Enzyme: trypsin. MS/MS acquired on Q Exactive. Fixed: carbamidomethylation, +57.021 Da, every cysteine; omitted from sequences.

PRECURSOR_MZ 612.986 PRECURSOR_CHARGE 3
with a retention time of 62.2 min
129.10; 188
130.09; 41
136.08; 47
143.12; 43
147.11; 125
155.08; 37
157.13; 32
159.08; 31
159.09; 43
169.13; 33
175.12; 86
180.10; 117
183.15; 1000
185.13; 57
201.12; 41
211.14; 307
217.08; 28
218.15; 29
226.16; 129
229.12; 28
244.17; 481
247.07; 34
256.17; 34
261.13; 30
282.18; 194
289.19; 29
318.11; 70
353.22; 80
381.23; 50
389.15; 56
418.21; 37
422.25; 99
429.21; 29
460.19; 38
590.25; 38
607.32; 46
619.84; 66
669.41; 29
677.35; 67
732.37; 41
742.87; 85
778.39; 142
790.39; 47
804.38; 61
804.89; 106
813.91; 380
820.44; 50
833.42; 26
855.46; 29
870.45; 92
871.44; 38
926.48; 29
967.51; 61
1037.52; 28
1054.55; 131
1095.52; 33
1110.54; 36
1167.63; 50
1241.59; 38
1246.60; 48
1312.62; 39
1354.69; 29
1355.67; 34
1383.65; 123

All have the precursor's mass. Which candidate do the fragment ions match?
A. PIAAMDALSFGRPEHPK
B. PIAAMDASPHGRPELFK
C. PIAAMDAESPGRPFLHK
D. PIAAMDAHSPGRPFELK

A fits best.

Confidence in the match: 99%
Fragment assignments: 129.10: y1-H2O, 130.09: y1-NH3, 147.11: y1, 157.13: int. IA-CO, 183.15: a2, 185.13: int. IA, 201.12: int. LS, 211.14: b2, 226.16: y2-H2O, 244.17: y2, 247.07: int. MD, 256.17: int. IAA, 282.18: b3, 318.11: int. AMD, 353.22: b4, 381.23: y3, 389.15: int. AAMD, 607.32: y5, 619.84: y11++, 677.35: y12++, 742.87: y13++, 778.39: y14++, 813.91: y15++, 820.44: y7, 870.45: b9, 967.51: y8, 1037.52: y9-NH3, 1054.55: y9, 1167.63: y10